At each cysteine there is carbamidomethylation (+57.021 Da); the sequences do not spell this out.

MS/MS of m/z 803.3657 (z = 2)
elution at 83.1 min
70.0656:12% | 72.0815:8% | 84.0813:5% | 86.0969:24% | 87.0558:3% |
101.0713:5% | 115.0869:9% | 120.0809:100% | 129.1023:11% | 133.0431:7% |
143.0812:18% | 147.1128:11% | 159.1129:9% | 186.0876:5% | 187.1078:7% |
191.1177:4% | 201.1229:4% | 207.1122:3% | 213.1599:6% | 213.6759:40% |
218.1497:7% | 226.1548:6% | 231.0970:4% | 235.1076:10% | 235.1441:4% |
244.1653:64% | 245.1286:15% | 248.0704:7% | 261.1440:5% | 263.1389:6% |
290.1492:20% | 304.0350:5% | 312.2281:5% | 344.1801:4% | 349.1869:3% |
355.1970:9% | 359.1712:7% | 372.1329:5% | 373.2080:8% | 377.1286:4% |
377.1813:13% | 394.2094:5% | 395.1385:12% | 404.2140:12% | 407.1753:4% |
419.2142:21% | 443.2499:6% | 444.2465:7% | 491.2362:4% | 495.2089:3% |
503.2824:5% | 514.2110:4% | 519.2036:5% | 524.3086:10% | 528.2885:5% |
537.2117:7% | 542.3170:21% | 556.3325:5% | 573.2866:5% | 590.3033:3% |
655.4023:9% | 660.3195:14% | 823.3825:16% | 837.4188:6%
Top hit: AAFSCFVYSEAEPK
Confidence: 99%
Modifications: only the fixed ones; Chemical formula: C73H104N16O23S; Calculated monoisotopic mass: 1604.7181 Da; Bond coverage: 11 of 13; From protein: Mitochondrial intermembrane space import and assembly protein 40 (CNAG_02106, J9VN73); Protein positions: 161-174; Species: Cryptococcus neoformans; Precursor neutral mass: 1604.717 Da
Assignments: {"70.0656": "P immonium", "72.0815": "V immonium", "84.0813": "K-NH3 immonium", "115.0869": "a(2)", "120.0809": "F immonium", "129.1023": "y(1)-H2O", "133.0431": "C(cam) immonium", "143.0812": "b(2)", "147.1128": "y(1)", "207.1122": "FS-CO internal", "226.1548": "y(2)-H2O", "235.1076": "FS internal", "235.1441": "VY-CO internal", "244.1653": "y(2)", "248.0704": "SC internal", "263.1389": "VY internal", "290.1492": "b(3)", "349.1869": "a(4)", "355.1970": "y(3)-H2O", "359.1712": "b(4)-H2O", "373.2080": "y(3)", "377.1286": "FSC-H2O internal", "377.1813": "b(4)", "395.1385": "FSC internal", "407.1753": "CFV internal", "444.2465": "y(4)", "519.2036": "b(5)-H2O", "537.2117": "b(5)", "573.2866": "y(5)", "660.3195": "y(6)", "823.3825": "y(7)"}

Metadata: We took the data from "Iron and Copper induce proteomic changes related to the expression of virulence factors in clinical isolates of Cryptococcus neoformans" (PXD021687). Sample species: Cryptococcus neoformans VNI. Sample conditions: strain: clinical isolate 2807 (VNI); material: cytoplasmic protein extract of yeast cells; medium: minimal medium. Protein cleavage by trypsin. For these measurements the instrument was Q Exactive HF.